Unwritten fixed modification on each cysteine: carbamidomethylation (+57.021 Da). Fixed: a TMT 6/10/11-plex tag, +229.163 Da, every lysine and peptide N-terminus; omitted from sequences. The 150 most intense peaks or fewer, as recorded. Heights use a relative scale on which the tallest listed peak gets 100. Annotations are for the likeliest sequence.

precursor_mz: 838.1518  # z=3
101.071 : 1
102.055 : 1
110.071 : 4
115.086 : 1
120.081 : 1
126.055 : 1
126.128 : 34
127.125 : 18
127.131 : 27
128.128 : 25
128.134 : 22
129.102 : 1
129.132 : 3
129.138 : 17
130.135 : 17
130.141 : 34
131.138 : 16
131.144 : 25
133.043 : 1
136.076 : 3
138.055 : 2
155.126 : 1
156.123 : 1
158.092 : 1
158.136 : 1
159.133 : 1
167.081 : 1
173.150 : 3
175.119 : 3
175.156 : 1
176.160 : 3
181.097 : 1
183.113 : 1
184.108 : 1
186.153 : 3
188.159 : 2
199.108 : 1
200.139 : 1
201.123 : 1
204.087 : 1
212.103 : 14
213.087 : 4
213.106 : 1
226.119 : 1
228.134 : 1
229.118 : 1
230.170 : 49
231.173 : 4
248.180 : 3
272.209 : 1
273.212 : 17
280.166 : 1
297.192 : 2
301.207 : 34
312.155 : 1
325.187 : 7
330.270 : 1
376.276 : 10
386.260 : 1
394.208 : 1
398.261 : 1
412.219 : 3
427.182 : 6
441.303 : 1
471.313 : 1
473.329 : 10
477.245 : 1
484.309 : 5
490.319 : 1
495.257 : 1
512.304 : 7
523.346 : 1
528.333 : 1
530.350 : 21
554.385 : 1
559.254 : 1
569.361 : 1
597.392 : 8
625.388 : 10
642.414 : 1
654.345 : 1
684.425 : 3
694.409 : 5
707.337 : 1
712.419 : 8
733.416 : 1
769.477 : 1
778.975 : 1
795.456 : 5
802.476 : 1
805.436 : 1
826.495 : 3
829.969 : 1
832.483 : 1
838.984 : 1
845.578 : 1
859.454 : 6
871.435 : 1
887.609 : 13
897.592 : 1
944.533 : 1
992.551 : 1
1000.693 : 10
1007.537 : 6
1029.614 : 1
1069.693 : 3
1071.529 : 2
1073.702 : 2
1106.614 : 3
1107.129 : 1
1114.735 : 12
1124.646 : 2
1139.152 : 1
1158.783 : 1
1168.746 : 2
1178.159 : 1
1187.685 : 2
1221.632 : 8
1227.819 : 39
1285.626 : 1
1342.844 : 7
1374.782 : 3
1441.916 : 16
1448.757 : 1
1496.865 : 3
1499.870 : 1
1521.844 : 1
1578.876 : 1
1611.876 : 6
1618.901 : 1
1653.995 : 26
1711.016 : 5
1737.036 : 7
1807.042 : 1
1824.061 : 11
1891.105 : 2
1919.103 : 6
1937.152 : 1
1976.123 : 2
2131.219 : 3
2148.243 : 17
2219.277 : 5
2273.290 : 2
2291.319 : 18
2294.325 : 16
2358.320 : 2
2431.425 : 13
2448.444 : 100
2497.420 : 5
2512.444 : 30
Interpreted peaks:
- reporter, 126.128
- reporter, 127.125
- reporter, 127.131
- reporter, 128.128
- reporter, 128.134
- reporter, 129.132
- reporter, 129.138
- reporter, 130.135
- reporter, 130.141
- reporter, 131.138
- reporter, 131.144
- intact tag, 230.170
- intact tag iso1, 231.173
- a1, 273.212
- b1, 301.207
- internal PDV, 312.155
- internal PNI, 325.187
- y1, 376.276
- b2, 398.261
- internal PNIS, 412.219
- internal PDVD, 427.182
- y2, 473.329
- a3, 484.309
- b3, 512.304
- y3, 530.350
- internal PNISM(+15.99), 559.254
- a4, 597.392
- b4, 625.388
- internal NLKG, 642.414
- a5, 684.425
- b5-H2O, 694.409
- b5, 712.419
- y10^2, 778.975
- b6-CH4SO, 795.456
- prec-NH3^3, 832.483
- b6, 859.454
- y4, 887.609
- y13^2, 944.533
- y5, 1000.693
- b8-CH4SO, 1007.537
- b8, 1071.529
- y16^2, 1106.614
- y6, 1114.735
- b10-CH4SO, 1221.632
- y7, 1227.819
- b10, 1285.626
- y8, 1342.844
- y9, 1441.916
- b12-CH4SO, 1448.757
- y11, 1653.995
- y12-CH4SO, 1737.036
- y13-CH4SO, 1824.061
- b14-CH4SO, 1919.103
- y14-CH4SO, 1937.152
- b15-CH4SO, 1976.123
- y16-CH4SO, 2148.243
- prec, 2512.444
Assignment: APNISM(+15.99)PDVDLNLKGPK
Assignment confidence: confident, 99%
Mods: oxidation on M6; Formula: C103[13C]12H193N24[15N]3O32S; Monoisotopic mass: 2511.4339 Da; Error: -0.1 ppm; Intensity explained: 70%; Cleavages seen: 16 of 16; Source protein: Neuroblast differentiation-associated protein AHNAK (AHNAK, Q09666); Neutral mass: 2511.434 Da

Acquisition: Sample organism: Homo sapiens. enzyme=trypsin. Instrument for these spectra: Q Exactive HF-X. Processing: isotope clusters collapsed and converted to charge 1; other peaks left as measured.